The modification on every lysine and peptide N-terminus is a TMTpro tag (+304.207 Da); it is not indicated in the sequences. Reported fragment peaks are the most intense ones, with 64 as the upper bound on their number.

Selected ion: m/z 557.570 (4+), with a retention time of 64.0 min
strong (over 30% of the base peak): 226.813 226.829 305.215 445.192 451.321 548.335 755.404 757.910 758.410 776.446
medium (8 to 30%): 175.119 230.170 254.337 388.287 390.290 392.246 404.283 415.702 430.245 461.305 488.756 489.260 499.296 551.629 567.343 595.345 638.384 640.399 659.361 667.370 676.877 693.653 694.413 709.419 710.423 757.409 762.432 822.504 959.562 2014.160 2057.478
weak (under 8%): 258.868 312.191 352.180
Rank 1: SVGLDVYEKEPLNR
Reliability: very strong, 99%
Calculated mass: 2226.2505 Da | Share of listed intensity explained: 22% | Backbone bonds with an ion: 7 of 13 | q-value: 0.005 | Protein: Phosphoglycerate dehydrogenase (B9G79_11500, A0A1Z3N9J9) | Taxon: Bdellovibrio bacteriovorus | Observed mass: 2226.251 Da | Residues whose order the peaks leave open: V2-G3, L4-D5, E8-E10, P11-N13
Annotation: [(175.119, "y1"), (305.215, "whole tag"), (392.246, "b1"), (499.296, "y4"), (548.335, "b3"), (595.345, "y7^2"), (676.877, "y8^2"), (776.446, "b5")]

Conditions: Origin (species): Bdellovibrio bacteriovorus HD100. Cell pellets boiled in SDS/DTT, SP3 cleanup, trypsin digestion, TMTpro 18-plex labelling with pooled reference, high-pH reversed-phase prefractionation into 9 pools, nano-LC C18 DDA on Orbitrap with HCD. Recorded for this sample: strain: HD100 and K-12 MG1655; material: cell pellet; genotype: wild type; medium: Ca/HEPES buffer. The sample was digested using trypsin. Acquisition instrument: Orbitrap Fusion Lumos.